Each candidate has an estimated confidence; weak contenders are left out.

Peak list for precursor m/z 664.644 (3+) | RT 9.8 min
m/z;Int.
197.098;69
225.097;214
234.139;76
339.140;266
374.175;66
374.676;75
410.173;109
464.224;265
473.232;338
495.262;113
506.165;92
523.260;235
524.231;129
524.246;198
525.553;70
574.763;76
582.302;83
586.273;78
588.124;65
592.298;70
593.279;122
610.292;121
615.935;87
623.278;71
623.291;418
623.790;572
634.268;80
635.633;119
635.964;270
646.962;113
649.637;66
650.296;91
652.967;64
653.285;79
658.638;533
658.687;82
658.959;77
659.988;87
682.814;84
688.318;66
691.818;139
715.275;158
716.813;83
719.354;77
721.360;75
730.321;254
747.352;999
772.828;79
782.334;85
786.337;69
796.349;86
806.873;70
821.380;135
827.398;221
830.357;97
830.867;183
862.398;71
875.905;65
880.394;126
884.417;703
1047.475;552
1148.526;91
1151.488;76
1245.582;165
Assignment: SHNASLHPTPEQC[Carbamidomethyl]EAVSK [99%]
PTMs: carbamidomethylation on C13
Elemental formula: C82H130N26O30S
Bond coverage: 12 of 17
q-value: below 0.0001
Protein: E3 ubiquitin-protein ligase RNF213 (RNF213, Q63HN8)
Taxon: Homo sapiens
Precursor neutral mass: 1990.910 Da
Identified fragments: 821.380 (y7) | 1047.475 (y9) | 524.246 (y9²⁺) | 1148.526 (y10) | 574.763 (y10²⁺) | 1245.582 (y11) | 623.291 (y11²⁺) | 691.818 (y12²⁺) | 827.398 (y15²⁺) | 884.417 (y16²⁺) | 635.633 (y17³⁺) | 225.097 (b2) | 339.140 (b3) | 410.173 (b4) | 610.292 (b6) | 747.352 (b7) | 374.175 (b7²⁺) | 473.232 (b9²⁺) | 586.273 (b11²⁺) | 650.296 (b12²⁺) | 730.321 (b13²⁺) | 830.357 (b15²⁺) | 682.814 (y12-H2O²⁺) | 875.905 (y16-NH3²⁺) | 464.224 (b9-H2O²⁺) | 786.337 (b14-NH3²⁺) | 582.302 (a6) | 719.354 (a7) | 658.638 (precursor-H2O³⁺) | 658.959 (precursor-NH3³⁺) | 623.790 (y11²⁺+i)

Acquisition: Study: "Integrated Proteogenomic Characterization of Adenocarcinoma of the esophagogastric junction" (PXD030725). The specimen is from Homo sapiens. Sample conditions: material: esophagogastric junction tissue. Cleavage enzyme: trypsin. Instrument | autoflex.